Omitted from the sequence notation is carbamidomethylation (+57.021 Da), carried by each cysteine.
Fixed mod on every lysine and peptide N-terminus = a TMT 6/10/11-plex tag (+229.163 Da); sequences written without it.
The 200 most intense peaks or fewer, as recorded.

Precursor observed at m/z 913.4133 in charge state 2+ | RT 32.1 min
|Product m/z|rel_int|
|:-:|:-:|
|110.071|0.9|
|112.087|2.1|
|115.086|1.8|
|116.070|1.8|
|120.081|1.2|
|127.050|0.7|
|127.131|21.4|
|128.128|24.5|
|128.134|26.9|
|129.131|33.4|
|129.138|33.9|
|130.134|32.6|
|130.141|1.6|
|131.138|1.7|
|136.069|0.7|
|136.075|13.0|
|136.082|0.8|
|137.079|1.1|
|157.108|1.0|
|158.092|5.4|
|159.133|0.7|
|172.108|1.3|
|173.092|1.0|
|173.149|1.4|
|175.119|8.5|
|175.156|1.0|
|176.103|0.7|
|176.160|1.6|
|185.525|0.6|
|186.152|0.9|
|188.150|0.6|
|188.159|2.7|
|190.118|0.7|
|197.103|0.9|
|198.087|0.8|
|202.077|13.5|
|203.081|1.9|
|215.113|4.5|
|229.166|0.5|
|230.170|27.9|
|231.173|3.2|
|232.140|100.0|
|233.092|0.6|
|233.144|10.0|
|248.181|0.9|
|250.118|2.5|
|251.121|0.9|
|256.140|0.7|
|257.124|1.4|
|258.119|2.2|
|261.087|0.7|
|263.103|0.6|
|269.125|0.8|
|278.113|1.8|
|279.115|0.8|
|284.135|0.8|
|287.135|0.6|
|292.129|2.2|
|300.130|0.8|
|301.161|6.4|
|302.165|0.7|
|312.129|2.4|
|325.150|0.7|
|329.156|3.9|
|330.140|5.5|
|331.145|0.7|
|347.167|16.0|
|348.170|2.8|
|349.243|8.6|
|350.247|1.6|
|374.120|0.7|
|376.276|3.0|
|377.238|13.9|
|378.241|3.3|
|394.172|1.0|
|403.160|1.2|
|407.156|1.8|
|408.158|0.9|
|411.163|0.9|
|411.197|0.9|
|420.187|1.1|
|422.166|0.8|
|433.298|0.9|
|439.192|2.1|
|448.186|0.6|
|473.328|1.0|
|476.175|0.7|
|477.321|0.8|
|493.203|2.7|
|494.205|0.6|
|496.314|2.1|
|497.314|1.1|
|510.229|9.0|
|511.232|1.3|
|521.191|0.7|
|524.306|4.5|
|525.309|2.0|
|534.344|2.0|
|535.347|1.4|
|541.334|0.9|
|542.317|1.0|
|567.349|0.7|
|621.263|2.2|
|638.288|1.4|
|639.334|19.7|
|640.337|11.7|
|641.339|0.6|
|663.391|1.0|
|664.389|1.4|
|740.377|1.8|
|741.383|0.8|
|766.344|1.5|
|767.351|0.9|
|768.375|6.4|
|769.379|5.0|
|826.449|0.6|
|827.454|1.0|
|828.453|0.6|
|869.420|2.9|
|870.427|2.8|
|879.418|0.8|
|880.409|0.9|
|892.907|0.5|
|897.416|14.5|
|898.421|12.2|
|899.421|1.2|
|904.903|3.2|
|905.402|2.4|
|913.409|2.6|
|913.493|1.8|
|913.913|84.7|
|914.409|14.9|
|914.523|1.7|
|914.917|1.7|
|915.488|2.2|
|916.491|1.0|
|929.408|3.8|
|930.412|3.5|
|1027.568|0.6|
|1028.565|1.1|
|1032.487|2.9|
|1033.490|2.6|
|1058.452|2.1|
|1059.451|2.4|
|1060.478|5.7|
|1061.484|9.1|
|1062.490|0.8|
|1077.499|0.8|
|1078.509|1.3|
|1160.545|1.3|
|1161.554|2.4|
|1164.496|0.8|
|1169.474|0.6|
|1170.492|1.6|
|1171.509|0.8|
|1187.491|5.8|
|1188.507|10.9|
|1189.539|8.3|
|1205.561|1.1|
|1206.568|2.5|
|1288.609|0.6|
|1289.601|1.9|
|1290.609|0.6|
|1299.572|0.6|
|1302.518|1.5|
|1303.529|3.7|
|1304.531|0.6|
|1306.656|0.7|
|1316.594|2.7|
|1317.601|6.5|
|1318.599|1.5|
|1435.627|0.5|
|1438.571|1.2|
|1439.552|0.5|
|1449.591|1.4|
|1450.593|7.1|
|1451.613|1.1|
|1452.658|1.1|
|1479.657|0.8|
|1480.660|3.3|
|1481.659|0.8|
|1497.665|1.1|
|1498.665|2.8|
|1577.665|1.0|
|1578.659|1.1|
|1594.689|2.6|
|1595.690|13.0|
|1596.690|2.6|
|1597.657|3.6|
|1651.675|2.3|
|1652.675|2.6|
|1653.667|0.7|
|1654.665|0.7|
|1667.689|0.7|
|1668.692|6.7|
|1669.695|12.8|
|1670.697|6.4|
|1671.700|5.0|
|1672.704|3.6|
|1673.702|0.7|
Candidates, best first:
* FFDEEYQQYN[Deamidated]GR	firm, 99%
Modifications: deamidation on N10 | Chemical formula: C80[13C]4H113N18[15N]O27 | Theoretical neutral mass: 1824.8158 Da | Mass error: -2.0 ppm | Cleavages seen: 11 of 11 | Protein match: Diacylglycerol kinase (EU348_09090, A0A411DU42) | Position in protein: 169-180 | Precursor neutral mass: 1824.812 Da
Ions assigned:
175.12,y1 +R
232.14,y2 +G
347.17,y3 +N[Deamidated]
510.23,y4 +Y
638.29,y5 +Q
766.34,y6 +Q
929.41,y7 +Y
1058.45,y8 +E
1187.49,y9 +E
1302.52,y10 +D
1449.59,y11 +F
377.24,b1 +F
524.31,b2 +F
639.33,b3 +D
768.38,b4 +E
897.42,b5 +E
1060.48,b6 +Y
1316.59,b8 +QQ
1479.66,b9 +Y
1594.69,b10 +N[Deamidated]
157.11,y1-H2O
158.09,y1-NH3
215.11,y2-NH3
329.16,y3-H2O
330.14,y3-NH3
493.20,y4-NH3
621.26,y5-NH3
1169.47,y9-H2O
1299.57,b8-NH3
1577.67,b10-NH3
349.24,a1
496.31,a2
740.38,a4
869.42,a5
1032.49,a6
1288.61,a8
904.90,precursor-NH3++
913.41,precursor++
257.12,int(QQ)
263.10,int(FD)
292.13,int(YQ)
374.12,int(DEE)
407.16,int(QYN[Deamidated])
420.19,int(YQQ)
112.09,imm R-NH3
120.08,imm F
136.08,imm Y
230.17,intact tag
127.13,reporter ion
128.13,reporter ion
128.13,reporter ion
129.13,reporter ion
129.14,reporter ion
130.13,reporter ion
130.14,reporter ion
131.14,reporter ion
137.08,imm Y 13C
231.17,intact tag 13C
233.14,y2 13C
331.15,y3-NH3 13C
348.17,y3 13C
350.25,a1 13C
378.24,b1 13C
408.16,int(QYN[Deamidated]) 13C
494.21,y4-NH3 13C
497.31,a2 13C
511.23,y4 13C
525.31,b2 13C
640.34,b3 13C
641.34,b3 13C2
741.38,a4 13C
767.35,y6 13C
769.38,b4 13C
870.43,a5 13C
898.42,b5 13C
899.42,b5 13C2
905.40,precursor-NH3++ 13C
930.41,y7 13C
1033.49,a6 13C
1059.45,y8 13C
1578.66,b10-NH3 13C

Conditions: Source organism: Chryseobacterium sp. P567. Experimental condition: strain: WX1; material: cells; time: 24 h; medium: doxycycline degradation medium. Proteins were cut into peptides with trypsin. Spectra were recorded on Orbitrap Exploris 480 using HCD fragmentation.